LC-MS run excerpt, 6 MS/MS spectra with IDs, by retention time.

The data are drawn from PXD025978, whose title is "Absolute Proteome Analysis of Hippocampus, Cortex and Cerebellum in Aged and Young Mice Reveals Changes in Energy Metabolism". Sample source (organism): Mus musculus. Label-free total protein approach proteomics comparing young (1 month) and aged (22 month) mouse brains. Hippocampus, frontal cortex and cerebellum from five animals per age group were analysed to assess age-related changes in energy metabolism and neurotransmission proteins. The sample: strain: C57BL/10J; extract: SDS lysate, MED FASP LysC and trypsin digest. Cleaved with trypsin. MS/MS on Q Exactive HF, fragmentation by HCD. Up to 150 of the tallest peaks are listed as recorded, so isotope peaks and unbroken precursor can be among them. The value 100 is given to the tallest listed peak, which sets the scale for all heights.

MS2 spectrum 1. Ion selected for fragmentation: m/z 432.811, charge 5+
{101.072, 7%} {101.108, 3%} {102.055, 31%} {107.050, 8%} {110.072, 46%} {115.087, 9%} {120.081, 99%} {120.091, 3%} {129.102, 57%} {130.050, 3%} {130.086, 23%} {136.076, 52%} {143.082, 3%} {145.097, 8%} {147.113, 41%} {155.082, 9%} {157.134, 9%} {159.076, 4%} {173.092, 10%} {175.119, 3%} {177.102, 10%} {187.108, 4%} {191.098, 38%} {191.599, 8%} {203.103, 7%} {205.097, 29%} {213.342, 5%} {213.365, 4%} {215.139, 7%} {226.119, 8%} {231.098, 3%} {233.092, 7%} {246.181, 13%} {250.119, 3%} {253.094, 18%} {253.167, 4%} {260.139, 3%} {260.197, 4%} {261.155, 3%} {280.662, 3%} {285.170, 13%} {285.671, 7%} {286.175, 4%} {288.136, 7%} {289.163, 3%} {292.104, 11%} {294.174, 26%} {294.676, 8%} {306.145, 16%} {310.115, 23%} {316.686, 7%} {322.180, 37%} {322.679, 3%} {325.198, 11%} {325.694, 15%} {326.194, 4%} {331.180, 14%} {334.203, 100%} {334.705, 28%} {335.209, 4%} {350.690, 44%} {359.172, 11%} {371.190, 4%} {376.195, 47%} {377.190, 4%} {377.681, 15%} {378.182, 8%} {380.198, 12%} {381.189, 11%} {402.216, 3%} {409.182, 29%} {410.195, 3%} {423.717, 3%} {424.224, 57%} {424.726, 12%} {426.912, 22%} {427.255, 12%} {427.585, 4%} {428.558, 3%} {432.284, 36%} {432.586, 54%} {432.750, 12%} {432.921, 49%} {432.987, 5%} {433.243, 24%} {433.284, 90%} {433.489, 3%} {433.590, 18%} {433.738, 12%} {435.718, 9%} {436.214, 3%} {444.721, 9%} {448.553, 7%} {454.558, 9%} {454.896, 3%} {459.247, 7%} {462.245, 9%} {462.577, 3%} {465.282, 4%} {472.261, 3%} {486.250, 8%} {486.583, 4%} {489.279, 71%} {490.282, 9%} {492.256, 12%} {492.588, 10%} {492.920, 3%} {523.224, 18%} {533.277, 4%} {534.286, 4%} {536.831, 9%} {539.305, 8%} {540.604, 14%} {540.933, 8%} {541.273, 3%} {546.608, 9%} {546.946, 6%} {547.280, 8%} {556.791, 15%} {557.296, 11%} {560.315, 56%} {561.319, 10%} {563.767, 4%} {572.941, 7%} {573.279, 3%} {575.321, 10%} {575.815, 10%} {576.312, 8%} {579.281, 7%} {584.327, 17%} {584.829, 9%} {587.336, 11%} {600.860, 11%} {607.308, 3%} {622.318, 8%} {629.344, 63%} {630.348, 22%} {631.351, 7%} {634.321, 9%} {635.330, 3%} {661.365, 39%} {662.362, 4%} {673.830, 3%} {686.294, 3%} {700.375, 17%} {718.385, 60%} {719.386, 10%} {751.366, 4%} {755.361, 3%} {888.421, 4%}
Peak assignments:
  147.113 y1 +K
  587.336 y4 +FRH
  294.174 y4++
  380.198 y6++ +GD
  888.421 y7 +E
  444.721 y7++
  454.558 y11+++
  492.256 y12+++ +I
  546.608 y13+++ +Y
  253.094 b2 +HD
  310.115 b3 +G
  409.182 b4 +V
  205.097 b4++
  523.224 b5 +N
  686.294 b6 +Y
  129.102 y1-H2O
  130.086 y1-NH3
  371.190 y6-H2O++
  435.718 y7-H2O++
  292.104 b3-H2O
  563.767 b10-NH3++
  381.189 a4
  101.108 imm K
  102.055 imm E
  110.072 imm H
  120.081 imm F
  136.076 imm Y
  294.676 y4++ iso1
  454.896 y11+++ iso1
  492.588 y12+++ iso1
  492.920 y12+++ iso2
  546.946 y13+++ iso1
  547.280 y13+++ iso2
Proposed peptides:
1) HDGVNYIRTSEEGDFRHK: very high

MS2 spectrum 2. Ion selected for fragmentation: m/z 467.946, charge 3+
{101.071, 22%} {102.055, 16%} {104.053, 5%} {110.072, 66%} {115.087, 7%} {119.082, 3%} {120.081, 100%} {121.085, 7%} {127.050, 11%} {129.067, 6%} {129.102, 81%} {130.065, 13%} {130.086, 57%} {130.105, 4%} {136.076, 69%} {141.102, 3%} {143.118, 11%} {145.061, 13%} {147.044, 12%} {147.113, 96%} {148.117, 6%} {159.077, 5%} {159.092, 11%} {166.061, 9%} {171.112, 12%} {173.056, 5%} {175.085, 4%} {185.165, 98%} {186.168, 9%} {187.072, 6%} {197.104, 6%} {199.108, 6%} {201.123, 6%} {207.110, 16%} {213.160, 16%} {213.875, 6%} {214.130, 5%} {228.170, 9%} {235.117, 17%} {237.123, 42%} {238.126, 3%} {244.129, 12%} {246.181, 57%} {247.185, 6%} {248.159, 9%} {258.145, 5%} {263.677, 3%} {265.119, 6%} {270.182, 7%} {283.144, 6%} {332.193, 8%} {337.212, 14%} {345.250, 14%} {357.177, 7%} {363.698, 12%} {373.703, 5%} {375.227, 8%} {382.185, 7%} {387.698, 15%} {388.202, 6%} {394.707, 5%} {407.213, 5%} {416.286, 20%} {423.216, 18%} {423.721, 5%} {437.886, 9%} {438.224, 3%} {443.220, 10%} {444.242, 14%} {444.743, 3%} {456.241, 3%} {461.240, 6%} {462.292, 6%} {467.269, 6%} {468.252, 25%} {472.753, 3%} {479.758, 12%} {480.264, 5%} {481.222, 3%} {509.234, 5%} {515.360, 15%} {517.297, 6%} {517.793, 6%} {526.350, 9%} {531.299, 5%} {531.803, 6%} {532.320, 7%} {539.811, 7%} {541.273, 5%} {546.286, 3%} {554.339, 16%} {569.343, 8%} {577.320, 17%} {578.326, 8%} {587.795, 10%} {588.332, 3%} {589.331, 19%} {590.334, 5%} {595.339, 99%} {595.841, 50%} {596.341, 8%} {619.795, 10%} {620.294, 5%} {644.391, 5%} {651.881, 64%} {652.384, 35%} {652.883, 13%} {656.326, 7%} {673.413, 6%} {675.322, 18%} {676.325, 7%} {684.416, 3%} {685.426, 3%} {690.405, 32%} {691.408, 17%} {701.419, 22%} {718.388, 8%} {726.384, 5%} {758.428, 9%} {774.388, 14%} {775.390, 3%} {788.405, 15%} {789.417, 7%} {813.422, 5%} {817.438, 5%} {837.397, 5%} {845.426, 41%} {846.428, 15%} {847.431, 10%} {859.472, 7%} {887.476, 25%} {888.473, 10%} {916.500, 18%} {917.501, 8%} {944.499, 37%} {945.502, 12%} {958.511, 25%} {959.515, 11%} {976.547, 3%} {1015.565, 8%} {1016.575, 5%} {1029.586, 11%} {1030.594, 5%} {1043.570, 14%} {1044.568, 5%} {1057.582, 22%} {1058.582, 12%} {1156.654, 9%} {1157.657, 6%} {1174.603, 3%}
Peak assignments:
  147.113 y1 +K
  246.181 y2 +V
  345.250 y3 +V
  416.286 y4 +A
  515.360 y5 +V
  644.391 y6 +E
  976.547 y10
  595.339 y12++ +GR
  651.881 y13++ +I
  213.160 b2 +VI
  270.182 b3 +G
  554.339 b6 +RGA
  701.419 b7 +F
  758.428 b8 +G
  887.476 b9 +E
  444.242 b9++
  1057.582 b11 +VA
  1156.654 b12 +V
  129.102 y1-H2O
  130.086 y1-NH3
  228.170 y2-H2O
  185.165 a2
  526.350 a6
  673.413 a7
  1029.586 a11
  101.071 internal GA-CO
  129.067 internal GA
  143.118 internal IG-CO
  159.077 internal GE-CO
  171.112 internal IG
  187.072 internal GE
  214.130 internal GR
  357.177 internal GEVA
  102.055 imm E
  120.081 imm F
  121.085 imm F iso1
  130.105 y1-H2O iso1
  148.117 y1 iso1
  186.168 a2 iso1
  247.185 y2 iso1
  444.743 b9++ iso1
  595.841 y12++ iso1
  596.341 y12++ iso2
  652.384 y13++ iso1
  652.883 y13++ iso2
  888.473 b9 iso1
  1030.594 a11 iso1
  1058.582 b11 iso1
  1157.657 b12 iso1
Proposed peptides:
1) VIGRGAFGEVAVVK: very high

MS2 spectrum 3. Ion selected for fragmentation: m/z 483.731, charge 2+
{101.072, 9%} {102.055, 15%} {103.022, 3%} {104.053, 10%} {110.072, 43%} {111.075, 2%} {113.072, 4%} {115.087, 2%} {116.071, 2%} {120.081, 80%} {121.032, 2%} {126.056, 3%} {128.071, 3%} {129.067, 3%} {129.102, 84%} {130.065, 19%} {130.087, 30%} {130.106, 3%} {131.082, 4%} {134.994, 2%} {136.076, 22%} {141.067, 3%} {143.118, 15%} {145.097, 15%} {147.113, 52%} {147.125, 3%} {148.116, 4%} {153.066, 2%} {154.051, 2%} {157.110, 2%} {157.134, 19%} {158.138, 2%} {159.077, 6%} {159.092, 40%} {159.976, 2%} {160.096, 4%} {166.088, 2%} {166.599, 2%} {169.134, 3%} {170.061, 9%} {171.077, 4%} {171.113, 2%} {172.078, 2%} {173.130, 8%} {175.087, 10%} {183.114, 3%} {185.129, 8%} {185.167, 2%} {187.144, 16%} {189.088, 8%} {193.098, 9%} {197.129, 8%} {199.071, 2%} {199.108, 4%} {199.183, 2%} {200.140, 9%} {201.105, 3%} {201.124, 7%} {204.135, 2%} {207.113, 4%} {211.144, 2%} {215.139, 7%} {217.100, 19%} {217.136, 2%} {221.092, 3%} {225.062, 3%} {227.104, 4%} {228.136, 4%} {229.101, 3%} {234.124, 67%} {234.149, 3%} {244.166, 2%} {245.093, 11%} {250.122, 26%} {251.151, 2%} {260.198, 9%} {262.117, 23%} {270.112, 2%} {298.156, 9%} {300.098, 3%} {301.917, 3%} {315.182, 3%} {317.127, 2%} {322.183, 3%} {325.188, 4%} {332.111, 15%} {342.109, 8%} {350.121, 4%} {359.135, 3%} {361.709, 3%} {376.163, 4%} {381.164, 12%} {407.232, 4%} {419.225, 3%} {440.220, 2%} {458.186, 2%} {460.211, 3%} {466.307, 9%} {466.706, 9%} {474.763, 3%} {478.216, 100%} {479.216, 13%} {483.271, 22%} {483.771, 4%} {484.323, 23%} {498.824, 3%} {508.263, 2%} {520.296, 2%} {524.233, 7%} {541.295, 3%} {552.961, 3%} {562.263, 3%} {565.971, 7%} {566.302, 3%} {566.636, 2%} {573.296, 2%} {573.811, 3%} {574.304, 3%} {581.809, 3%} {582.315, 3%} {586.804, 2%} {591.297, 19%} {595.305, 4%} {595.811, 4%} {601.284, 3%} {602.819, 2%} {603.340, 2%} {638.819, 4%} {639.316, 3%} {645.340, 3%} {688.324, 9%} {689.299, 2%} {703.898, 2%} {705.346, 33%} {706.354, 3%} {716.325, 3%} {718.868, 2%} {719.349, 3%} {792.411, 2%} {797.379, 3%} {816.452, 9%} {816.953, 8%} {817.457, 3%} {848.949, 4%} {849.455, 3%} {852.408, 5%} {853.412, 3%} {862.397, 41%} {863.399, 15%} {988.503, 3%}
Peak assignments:
  147.113 y1 +K
  250.122 y2 +C
  381.164 y3 +M
  478.216 y4 +P
  591.297 y5 +L
  705.346 y6 +N
  852.408 y7 +F
  262.117 b2 +NF
  376.163 b3 +N
  129.102 y1-H2O
  130.087 y1-NH3
  688.324 y6-NH3
  245.093 b2-NH3
  359.135 b3-NH3
  234.124 a2
  200.140 internal NL-CO
  201.105 internal PM-CO
  211.144 internal LP
  228.136 internal NL
  229.101 internal PM
  325.188 internal NLP
  332.111 internal PMC
  104.053 imm M
  120.081 imm F
  130.106 y1-H2O iso1
  148.116 y1 iso1
  479.216 y4 iso1
  706.354 y6 iso1
  853.412 y7 iso1
Proposed peptides:
1) NFNLPMCK: very high

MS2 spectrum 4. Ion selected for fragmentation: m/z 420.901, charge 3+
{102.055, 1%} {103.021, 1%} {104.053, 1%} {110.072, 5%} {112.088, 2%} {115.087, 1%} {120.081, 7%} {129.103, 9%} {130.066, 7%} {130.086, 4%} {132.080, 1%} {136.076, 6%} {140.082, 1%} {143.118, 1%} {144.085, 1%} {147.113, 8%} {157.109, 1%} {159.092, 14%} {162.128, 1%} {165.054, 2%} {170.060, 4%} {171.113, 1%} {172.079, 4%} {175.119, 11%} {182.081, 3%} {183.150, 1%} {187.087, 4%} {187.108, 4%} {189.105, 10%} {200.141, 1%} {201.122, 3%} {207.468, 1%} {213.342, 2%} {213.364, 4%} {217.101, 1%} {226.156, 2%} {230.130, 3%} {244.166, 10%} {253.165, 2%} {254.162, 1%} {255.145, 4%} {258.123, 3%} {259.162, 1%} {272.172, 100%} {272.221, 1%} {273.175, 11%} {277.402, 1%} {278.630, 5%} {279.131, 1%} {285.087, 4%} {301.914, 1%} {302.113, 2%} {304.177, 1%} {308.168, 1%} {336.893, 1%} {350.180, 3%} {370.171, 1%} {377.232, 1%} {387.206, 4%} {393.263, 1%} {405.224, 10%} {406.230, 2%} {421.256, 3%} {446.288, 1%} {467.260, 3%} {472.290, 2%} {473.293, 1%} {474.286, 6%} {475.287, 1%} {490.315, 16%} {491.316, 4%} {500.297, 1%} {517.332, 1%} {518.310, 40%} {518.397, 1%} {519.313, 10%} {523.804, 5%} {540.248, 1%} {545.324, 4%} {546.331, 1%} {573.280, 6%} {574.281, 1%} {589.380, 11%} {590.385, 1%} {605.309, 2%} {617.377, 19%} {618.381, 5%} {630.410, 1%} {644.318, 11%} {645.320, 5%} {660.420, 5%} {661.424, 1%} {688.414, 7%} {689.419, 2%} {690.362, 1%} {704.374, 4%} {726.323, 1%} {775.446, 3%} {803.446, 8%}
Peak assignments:
  175.119 y1 +R
  272.172 y2 +P
  573.280 y4 +WD
  644.318 y5 +A
  304.177 b2 +RF
  405.224 b3 +T
  518.310 b4 +L
  617.377 b5 +V
  688.414 b6 +A
  157.109 y1-H2O
  254.162 y2-H2O
  255.145 y2-NH3
  370.171 y3-NH3
  278.630 y4-NH3++
  500.297 b4-H2O
  377.232 a3
  490.315 a4
  589.380 a5
  660.420 a6
  143.118 internal VA-CO
  171.113 internal VA
  230.130 internal AW-CO
  258.123 internal AW
  302.113 internal WD
  112.088 imm R-NH3
  120.081 imm F
  159.092 imm W
  273.175 y2 iso1
  279.131 y4-NH3++ iso1
  406.230 b3 iso1
  491.316 a4 iso1
  519.313 b4 iso1
  574.281 y4 iso1
  590.385 a5 iso1
  618.381 b5 iso1
  645.320 y5 iso1
  661.424 a6 iso1
  689.419 b6 iso1
Proposed peptides:
1) RFTLVAWDPR: very high

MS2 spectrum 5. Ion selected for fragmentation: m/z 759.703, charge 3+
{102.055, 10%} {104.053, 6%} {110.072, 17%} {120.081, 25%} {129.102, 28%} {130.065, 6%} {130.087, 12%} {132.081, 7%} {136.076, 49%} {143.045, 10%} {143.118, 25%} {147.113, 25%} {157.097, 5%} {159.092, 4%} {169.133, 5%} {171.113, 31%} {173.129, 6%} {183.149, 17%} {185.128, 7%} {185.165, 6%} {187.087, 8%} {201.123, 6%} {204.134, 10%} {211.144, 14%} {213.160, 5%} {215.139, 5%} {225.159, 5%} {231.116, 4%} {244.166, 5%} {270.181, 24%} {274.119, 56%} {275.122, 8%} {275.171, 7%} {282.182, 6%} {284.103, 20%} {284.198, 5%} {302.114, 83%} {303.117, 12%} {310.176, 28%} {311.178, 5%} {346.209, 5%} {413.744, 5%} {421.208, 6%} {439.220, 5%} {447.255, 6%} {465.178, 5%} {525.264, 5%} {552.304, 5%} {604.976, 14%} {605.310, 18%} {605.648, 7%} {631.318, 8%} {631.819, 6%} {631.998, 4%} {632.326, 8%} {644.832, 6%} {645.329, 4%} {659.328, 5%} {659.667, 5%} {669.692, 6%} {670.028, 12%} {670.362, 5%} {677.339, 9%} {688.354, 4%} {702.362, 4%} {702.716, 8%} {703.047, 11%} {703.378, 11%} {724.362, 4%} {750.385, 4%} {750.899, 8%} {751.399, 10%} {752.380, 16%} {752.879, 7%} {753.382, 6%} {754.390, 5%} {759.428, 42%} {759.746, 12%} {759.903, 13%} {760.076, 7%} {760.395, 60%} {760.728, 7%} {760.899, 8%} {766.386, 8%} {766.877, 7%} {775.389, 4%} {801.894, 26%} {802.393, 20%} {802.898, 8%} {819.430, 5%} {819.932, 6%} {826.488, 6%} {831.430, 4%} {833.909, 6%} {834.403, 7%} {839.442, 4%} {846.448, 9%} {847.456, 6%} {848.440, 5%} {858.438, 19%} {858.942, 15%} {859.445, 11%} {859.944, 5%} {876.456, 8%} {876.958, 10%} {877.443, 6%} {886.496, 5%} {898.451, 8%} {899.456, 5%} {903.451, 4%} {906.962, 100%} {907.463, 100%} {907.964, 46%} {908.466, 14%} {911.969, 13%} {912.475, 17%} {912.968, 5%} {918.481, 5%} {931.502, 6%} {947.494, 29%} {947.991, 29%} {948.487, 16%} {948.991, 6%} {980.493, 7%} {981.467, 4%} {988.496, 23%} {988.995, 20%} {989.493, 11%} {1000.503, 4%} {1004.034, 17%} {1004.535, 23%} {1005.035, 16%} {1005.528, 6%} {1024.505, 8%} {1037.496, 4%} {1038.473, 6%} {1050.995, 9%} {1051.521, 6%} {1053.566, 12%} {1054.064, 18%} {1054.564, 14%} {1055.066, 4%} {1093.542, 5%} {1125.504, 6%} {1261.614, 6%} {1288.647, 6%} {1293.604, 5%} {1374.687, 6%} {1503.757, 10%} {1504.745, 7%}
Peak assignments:
  147.113 y1 +K
  310.176 y2 +Y
  439.220 y3 +E
  552.304 y4 +I
  1288.647 y11
  644.832 y11++
  801.894 y14++ +AQD
  858.438 y15++ +L
  906.962 y16++ +P
  604.976 y16+++
  988.496 y17++ +Y
  659.328 y17+++
  302.114 b2 +DW
  465.178 b3 +Y
  129.102 y1-H2O
  130.087 y1-NH3
  421.208 y3-H2O
  898.451 y16-NH3++
  284.103 b2-H2O
  274.119 a2
  282.182 internal PLA
  525.264 internal PLAQD
  102.055 imm E
  136.076 imm Y
  159.092 imm W
  275.122 a2 iso1
  303.117 b2 iso1
  311.178 y2 iso1
  605.310 y16+++ iso1
  605.648 y16+++ iso2
  645.329 y11++ iso1
  659.667 y17+++ iso1
  802.393 y14++ iso1
  802.898 y14++ iso2
  858.942 y15++ iso1
  859.445 y15++ iso2
  859.944 y15++ iso3
  907.463 y16++ iso1
  907.964 y16++ iso2
  908.466 y16++ iso3
  988.995 y17++ iso1
  989.493 y17++ iso2
Proposed peptides:
1) DWYPLAQDTGSRTAYIEYK: very high
Further peaks fit a co-eluting peptide: AVVLAANHFGRFFTGQITAAGK/3 at m/z 759.42, with b2 171.113, y2 204.134, b3 270.181, y3 275.171, y4 346.209, y5 447.255

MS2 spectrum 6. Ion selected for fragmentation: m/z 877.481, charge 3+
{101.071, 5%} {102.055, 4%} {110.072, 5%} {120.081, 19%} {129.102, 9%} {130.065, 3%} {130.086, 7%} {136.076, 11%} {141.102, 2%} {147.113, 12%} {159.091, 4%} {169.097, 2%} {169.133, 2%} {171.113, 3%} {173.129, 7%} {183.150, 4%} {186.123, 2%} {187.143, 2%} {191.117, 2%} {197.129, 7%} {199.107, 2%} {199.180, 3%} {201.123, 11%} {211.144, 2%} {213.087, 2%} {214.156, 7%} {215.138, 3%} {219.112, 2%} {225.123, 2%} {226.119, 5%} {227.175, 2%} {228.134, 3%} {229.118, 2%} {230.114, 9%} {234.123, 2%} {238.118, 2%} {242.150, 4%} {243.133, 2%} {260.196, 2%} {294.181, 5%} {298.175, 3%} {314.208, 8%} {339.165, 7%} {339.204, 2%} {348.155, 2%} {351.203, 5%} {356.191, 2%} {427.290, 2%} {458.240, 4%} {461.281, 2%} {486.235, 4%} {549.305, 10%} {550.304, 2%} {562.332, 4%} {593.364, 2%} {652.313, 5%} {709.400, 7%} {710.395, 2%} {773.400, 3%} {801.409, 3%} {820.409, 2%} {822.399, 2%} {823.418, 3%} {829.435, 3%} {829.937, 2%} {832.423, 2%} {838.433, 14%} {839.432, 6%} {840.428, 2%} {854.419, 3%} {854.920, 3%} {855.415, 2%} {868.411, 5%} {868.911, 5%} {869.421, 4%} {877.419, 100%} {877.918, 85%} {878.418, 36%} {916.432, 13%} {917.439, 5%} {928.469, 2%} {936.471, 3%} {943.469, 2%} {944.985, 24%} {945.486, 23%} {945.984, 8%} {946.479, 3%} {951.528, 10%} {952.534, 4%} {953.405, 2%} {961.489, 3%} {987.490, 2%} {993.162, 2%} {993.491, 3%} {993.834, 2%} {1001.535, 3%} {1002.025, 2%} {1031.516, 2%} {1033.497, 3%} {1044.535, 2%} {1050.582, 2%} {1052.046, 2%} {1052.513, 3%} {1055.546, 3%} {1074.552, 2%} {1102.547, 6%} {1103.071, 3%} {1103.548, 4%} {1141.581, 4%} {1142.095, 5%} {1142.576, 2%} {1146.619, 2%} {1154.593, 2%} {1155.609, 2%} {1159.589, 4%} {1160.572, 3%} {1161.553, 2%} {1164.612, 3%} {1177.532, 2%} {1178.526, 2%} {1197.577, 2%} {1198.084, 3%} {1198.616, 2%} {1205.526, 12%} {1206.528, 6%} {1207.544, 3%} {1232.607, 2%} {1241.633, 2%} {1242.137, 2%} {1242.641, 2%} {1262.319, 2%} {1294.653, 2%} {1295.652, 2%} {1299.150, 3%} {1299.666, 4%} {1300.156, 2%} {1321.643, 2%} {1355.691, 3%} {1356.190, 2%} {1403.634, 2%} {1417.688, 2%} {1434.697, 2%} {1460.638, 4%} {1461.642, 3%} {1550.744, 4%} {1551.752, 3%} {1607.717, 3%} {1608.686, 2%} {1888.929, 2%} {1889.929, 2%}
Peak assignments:
  147.113 y1 +K
  260.196 y2 +L
  1146.619 y9
  1550.744 y13
  832.423 y14++ +I
  1888.929 y16 +PQ
  944.985 y16++
  1001.535 y17++ +I
  1052.046 y18++ +T
  201.123 b2 +SL
  314.208 b3 +L
  427.290 b4 +L
  129.102 y1-H2O
  130.086 y1-NH3
  823.418 y14-H2O++
  936.471 y16-NH3++
  173.129 a2
  339.204 internal IPQ
  101.071 imm Q
  102.055 imm E
  159.091 imm W
  945.486 y16++ iso1
  945.984 y16++ iso2
  946.479 y16++ iso3
  1551.752 y13 iso1
  1889.929 y16 iso1
Proposed peptides:
1) SLLLTTIPQIGSMEWSETLRNLK: high